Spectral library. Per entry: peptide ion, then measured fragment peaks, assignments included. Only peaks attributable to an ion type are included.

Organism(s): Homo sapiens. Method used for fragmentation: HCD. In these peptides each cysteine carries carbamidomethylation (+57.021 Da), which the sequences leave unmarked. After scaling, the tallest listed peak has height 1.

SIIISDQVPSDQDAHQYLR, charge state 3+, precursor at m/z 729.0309
110.071 (rel. 0.03) Imm-H
136.075 (rel. 0.08) Imm-Y
157.096 (rel. 0.04) int. PS-CO
169.133 (rel. 0.05) int. VP-CO
173.128 (rel. 0.69) a2
175.070 (rel. 0.03) int. SD-CO
175.118 (rel. 0.15) y1
183.112 (rel. 0.04) b2-H2O
185.091 (rel. 0.04) int. PS
197.128 (rel. 0.04) int. VP
199.180 (rel. 0.18) int. II-CO
200.139 (rel. 0.05) int. QV-CO
201.123 (rel. 0.63) b2
203.065 (rel. 0.09) int. SD
227.175 (rel. 0.09) int. II
228.133 (rel. 0.04) int. QV
244.092 (rel. 0.18) int. DQ
288.202 (rel. 0.05) y2
300.118 (rel. 0.06) int. PSD
313.114 (rel. 0.04) int. SDQ-H2O
314.207 (rel. 0.34) b3
331.124 (rel. 0.35) int. SDQ
430.192 (rel. 0.13) int. SDQV
444.208 (rel. 0.12) int. ISDQ
451.267 (rel. 0.07) y3
543.204 (rel. 0.07) int. PSDQD
573.267 (rel. 0.05) y9^2+
579.323 (rel. 0.09) y4
607.778 (rel. 0.03) y10-H2O^2+
616.783 (rel. 0.06) y10^2+
656.796 (rel. 0.05) y11-NH3^2+
665.311 (rel. 0.50) y11^2+
714.840 (rel. 0.05) y12^2+
716.381 (rel. 0.13) y5
787.421 (rel. 0.15) y6
902.441 (rel. 0.07) y7
992.979 (rel. 0.03) y17^2+
1030.508 (rel. 0.12) y8
1145.532 (rel. 0.08) y9
1232.563 (rel. 0.10) y10
1329.615 (rel. 1.00) y11
Conf.: very strong

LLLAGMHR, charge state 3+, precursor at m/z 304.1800
86.097 (rel. 1.00) Imm-L/I
104.053 (rel. 0.01) Imm-M
110.071 (rel. 0.03) Imm-H
157.133 (rel. 0.07) int. LA-CO
175.119 (rel. 0.08) y1
185.129 (rel. 0.03) int. LA
199.180 (rel. 0.17) a2
227.175 (rel. 0.06) b2
250.623 (rel. 0.03) y4^2+
286.142 (rel. 0.06) y5^2+
312.178 (rel. 0.03) y2
342.684 (rel. 0.04) y6^2+
443.216 (rel. 0.01) y3
500.239 (rel. 0.15) y4
571.277 (rel. 0.24) y5
684.360 (rel. 0.03) y6
Conf.: very strong